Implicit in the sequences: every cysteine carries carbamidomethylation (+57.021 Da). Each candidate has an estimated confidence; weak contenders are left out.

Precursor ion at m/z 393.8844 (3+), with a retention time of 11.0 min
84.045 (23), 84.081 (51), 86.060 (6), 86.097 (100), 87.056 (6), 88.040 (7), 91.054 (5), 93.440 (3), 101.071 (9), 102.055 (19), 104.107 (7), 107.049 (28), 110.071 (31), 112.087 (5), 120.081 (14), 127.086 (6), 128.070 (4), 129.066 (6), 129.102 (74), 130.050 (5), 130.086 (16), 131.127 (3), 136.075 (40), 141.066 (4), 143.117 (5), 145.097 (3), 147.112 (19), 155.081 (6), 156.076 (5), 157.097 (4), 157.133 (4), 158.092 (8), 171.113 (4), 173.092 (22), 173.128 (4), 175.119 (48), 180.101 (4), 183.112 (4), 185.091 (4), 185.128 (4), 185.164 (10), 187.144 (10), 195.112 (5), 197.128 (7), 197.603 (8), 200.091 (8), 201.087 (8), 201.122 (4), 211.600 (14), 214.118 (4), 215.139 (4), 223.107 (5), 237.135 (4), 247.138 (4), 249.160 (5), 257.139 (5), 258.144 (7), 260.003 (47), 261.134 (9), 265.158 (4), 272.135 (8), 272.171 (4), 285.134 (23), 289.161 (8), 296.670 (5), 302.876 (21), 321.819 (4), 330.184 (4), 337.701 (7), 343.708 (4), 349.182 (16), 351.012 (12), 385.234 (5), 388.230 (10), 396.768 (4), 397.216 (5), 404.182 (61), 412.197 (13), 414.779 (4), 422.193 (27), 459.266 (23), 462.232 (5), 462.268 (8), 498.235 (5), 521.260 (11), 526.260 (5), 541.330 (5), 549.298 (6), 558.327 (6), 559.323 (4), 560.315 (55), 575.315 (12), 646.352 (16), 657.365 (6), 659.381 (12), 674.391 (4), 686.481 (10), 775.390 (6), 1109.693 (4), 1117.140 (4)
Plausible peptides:
1. HFHVVTAVNR (confident)
Modified residues: none
Theoretical neutral mass: 1178.6309 Da
Error: +0.4 ppm
Share of listed intensity explained: 30%
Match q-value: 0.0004
Protein: Myosin light chain kinase 3 (Mylk3, Q3UIZ8)
Organism: Mus musculus
Measured neutral mass: 1178.631 Da
Stretches of unproven order: H1-F2
Marked peaks:
404.182 → b(3)-H2O
560.315 → y(5)
175.119 → y(1)
110.071 → immonium H
422.193 → b(3)
285.134 → b(2)
459.266 → y(4)
120.081 → immonium F
211.600 → b(3)++
659.381 → y(6)
521.260 → b(4)
388.230 → y(3)
261.134 → b(4)++
272.135 → y(2)-NH3
158.092 → y(1)-NH3
289.161 → y(2)
87.056 → immonium N
257.139 → a(2)
112.087 → immonium R-NH3

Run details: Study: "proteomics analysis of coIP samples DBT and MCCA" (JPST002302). The sample material stems from Mus musculus. Sample details: treatment: IgG control pull-down. enzyme=trypsin. Mass spectrometer: Q Exactive. Fragmentation method: HCD.